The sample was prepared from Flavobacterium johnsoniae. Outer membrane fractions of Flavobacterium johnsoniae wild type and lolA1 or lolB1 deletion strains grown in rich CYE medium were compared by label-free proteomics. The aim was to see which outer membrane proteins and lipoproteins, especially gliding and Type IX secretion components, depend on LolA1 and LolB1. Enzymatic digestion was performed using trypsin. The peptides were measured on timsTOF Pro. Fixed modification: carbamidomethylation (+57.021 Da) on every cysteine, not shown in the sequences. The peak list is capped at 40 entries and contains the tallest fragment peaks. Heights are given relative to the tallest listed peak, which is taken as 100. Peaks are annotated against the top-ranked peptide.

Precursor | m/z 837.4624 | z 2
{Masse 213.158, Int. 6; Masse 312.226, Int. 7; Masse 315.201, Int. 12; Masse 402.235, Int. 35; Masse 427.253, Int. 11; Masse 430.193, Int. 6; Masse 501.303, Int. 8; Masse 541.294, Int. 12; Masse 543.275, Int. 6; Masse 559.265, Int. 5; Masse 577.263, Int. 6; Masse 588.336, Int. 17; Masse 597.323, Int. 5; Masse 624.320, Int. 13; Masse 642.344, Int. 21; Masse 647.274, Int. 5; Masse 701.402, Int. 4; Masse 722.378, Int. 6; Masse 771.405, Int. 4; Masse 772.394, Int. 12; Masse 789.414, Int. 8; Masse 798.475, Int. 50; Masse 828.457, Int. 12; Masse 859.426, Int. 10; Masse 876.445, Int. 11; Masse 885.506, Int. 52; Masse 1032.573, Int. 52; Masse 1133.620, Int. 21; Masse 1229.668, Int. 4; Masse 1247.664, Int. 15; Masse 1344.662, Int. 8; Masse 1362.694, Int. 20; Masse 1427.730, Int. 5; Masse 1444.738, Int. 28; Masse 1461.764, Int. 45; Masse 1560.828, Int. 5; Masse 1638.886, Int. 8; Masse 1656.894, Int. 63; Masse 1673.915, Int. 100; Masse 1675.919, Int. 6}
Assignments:
y3 +PAK	315.20
y4 +S	402.24
y5 +V	501.30
y6 +S	588.34
y8 +PL	798.48
y9 +S	885.51
y10 +F	1032.57
y11 +T	1133.62
y12 +N	1247.66
y13 +D	1362.69
y14 +V	1461.76
y15 +V	1560.83
b2 +LV	213.16
b3 +V	312.23
b4 +D	427.25
b5 +N	541.29
b6 +T	642.34
b7 +F	789.41
b8 +S	876.45
y12-18	1229.67
y13-18	1344.66
y14-17	1444.74
y14-18^2	722.38
b7-18	771.41
b7-17	772.39
b8-17	859.43
precursor-18^2	828.46
precursor	1673.92
int VDNT	430.19
Proposed peptides:
  LVVDNTFSPLSVSPAK (very high, 99%)
PTMs: none | Formula: C76H124N18O24 | Mass error: +4.0 ppm | Matched intensity: 83% | Cleavages seen: 12 of 15 | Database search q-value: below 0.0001 | Order not fixed by the main ion series: P9-L10, P14-K16